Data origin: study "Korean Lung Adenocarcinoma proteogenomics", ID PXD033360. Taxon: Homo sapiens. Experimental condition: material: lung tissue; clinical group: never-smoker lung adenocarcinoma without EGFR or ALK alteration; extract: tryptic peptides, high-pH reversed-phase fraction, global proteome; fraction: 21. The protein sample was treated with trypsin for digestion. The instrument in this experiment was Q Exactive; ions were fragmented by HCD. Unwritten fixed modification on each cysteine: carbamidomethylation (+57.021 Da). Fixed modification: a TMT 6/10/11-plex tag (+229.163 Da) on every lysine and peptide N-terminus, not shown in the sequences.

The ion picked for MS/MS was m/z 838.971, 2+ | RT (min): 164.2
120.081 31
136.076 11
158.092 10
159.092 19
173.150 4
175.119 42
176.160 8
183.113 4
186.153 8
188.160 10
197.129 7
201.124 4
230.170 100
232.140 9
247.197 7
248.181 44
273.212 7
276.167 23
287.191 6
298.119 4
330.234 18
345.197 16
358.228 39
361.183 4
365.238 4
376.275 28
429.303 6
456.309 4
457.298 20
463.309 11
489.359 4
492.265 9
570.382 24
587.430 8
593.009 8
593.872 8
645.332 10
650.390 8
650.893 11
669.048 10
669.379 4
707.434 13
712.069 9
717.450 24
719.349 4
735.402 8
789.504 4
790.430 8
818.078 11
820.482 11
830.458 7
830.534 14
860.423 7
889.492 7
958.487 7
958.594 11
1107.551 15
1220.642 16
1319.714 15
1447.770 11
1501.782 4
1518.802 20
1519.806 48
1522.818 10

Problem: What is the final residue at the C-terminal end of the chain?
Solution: Arginine [R].

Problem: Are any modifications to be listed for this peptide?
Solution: No.

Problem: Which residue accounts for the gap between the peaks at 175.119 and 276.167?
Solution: Spacing 101.048 -> threonine (T), residue mass 101.048.

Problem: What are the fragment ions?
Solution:
* 120.081 = imm F
* 158.092 = y1-NH3
* 159.092 = imm W
* 175.119 = y1
* 230.170 = tag ion
* 276.167 = y2
* 330.234 = a1
* 358.228 = b1
* 429.303 = a2
* 457.298 = b2
* 570.382 = b3
* 717.450 = b4
* 719.349 = y5
* 830.458 = precursor-NH3(2+)
* 830.534 = b5
* 958.594 = b6
* 1107.551 = y8
* 1220.642 = y9
* 1319.714 = y10

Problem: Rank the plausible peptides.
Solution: QVLFLQWQETR
Chance of being right: 99%